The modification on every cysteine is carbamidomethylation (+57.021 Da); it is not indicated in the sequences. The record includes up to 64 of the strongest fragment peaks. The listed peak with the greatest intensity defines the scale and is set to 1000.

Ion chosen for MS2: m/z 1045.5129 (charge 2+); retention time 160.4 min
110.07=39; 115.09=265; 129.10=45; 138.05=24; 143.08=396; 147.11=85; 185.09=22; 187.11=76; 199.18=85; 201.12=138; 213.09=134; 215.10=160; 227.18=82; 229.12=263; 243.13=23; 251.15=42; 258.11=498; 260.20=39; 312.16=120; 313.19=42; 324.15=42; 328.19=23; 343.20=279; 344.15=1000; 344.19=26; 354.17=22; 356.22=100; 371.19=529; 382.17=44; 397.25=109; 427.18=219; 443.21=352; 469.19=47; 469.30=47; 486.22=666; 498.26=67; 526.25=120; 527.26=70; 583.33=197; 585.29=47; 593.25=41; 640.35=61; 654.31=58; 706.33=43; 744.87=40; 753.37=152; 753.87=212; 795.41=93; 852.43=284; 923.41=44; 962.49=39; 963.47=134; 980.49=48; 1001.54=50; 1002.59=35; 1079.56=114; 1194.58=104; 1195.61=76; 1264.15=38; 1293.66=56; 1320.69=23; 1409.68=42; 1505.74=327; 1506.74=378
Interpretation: [Carbamyl]-VDIDVPDVDVQGPDWHLK 85%
Formula: C93H140N24O31; Mass error: -0.2 ppm; Explained intensity: 87%; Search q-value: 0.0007; Protein's organism: Homo sapiens
Fragment assignments:
110.07,immonium H
115.09,a_1+
129.10,y_1-H2O+
143.08,b_1+
147.11,y_1+
185.09,int. PD-CO
187.11,int. DV-CO
201.12,int. DI-CO
213.09,int. PD
215.10,int. DV
229.12,int. DI
251.15,int. HL
258.11,b_2+
260.20,y_2+
312.16,int. DVP
324.15,int. WH
328.19,int. IDV
343.20,a_3+
344.15,int. DID
371.19,b_3+
397.25,y_3+
427.18,int. DVPD
443.21,int. DIDV
486.22,b_4+
526.25,int. PDVDV
583.33,y_4+
585.29,b_5+
654.31,int. PDVDVQ
753.37,y_13++
753.87,y_13++ 13C
795.41,y_6+
852.43,y_7+
962.49,y_8-H2O+
963.47,y_8-NH3+
980.49,y_8+
1079.56,y_9+
1194.58,y_10+
1293.66,y_11+
1505.74,y_13+
1506.74,y_13+ 13C

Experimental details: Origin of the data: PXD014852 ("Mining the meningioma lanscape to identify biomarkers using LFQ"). Sample source (organism): Homo sapiens. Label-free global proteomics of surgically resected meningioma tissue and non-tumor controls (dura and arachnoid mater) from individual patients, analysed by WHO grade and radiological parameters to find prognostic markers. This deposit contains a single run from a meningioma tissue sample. Conditions of this sample: material: brain tumor tissue; clinical group: meningioma. The protein sample was treated with trypsin for digestion. The measurements used Q Exactive as the mass spectrometer and HCD for fragmentation.